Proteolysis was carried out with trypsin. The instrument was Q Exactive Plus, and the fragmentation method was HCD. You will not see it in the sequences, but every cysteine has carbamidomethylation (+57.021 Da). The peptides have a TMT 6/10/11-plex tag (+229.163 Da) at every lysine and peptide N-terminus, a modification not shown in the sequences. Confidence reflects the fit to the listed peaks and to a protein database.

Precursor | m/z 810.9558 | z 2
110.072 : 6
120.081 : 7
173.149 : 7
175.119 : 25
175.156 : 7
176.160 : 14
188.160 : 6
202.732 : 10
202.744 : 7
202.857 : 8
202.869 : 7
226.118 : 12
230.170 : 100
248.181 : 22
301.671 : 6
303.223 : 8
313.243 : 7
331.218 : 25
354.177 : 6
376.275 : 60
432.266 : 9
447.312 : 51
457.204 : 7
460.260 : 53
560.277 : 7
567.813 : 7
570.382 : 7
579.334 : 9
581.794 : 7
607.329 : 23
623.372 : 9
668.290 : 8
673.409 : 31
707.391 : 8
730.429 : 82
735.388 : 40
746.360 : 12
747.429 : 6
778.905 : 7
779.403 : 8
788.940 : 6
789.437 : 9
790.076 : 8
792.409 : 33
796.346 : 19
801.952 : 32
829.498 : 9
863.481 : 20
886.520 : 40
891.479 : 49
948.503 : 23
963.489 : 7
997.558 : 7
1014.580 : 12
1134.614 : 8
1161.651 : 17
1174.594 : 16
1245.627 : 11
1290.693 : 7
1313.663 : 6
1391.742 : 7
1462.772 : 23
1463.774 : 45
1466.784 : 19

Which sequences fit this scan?
TEFQGVGPEAK
Probability: 99%

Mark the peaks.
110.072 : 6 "unknown"
120.081 : 7 "imm. F"
173.149 : 7 "unknown"
175.119 : 25 "unknown"
175.156 : 7 "unknown"
176.160 : 14 "unknown"
188.160 : 6 "unknown"
202.732 : 10 "unknown"
202.744 : 7 "unknown"
202.857 : 8 "unknown"
202.869 : 7 "unknown"
226.118 : 12 "unknown"
230.170 : 100 "tag ion"
248.181 : 22 "unknown"
301.671 : 6 "unknown"
303.223 : 8 "a1"
313.243 : 7 "unknown"
331.218 : 25 "b1"
354.177 : 6 "unknown"
376.275 : 60 "y1"
432.266 : 9 "a2"
447.312 : 51 "y2"
457.204 : 7 "unknown"
460.260 : 53 "b2"
560.277 : 7 "unknown"
567.813 : 7 "unknown"
570.382 : 7 "unknown"
579.334 : 9 "a3"
581.794 : 7 "unknown"
607.329 : 23 "b3"
623.372 : 9 "unknown"
668.290 : 8 "unknown"
673.409 : 31 "y4"
707.391 : 8 "a4"
730.429 : 82 "y5"
735.388 : 40 "b4"
746.360 : 12 "unknown"
747.429 : 6 "unknown"
778.905 : 7 "unknown"
779.403 : 8 "unknown"
788.940 : 6 "unknown"
789.437 : 9 "unknown"
790.076 : 8 "unknown"
792.409 : 33 "b5"
796.346 : 19 "unknown"
801.952 : 32 "parent-H2O++"
829.498 : 9 "y6"
863.481 : 20 "a6"
886.520 : 40 "y7"
891.479 : 49 "b6"
948.503 : 23 "b7"
963.489 : 7 "unknown"
997.558 : 7 "y8-NH3"
1014.580 : 12 "y8"
1134.614 : 8 "unknown"
1161.651 : 17 "y9"
1174.594 : 16 "b9"
1245.627 : 11 "b10"
1290.693 : 7 "y10"
1313.663 : 6 "unknown"
1391.742 : 7 "unknown"
1462.772 : 23 "unknown"
1463.774 : 45 "unknown"
1466.784 : 19 "unknown"

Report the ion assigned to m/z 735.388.
m/z 735.388 = b4; the first 4 residues (TEFQ), charge 1+.

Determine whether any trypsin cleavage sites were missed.
None were missed.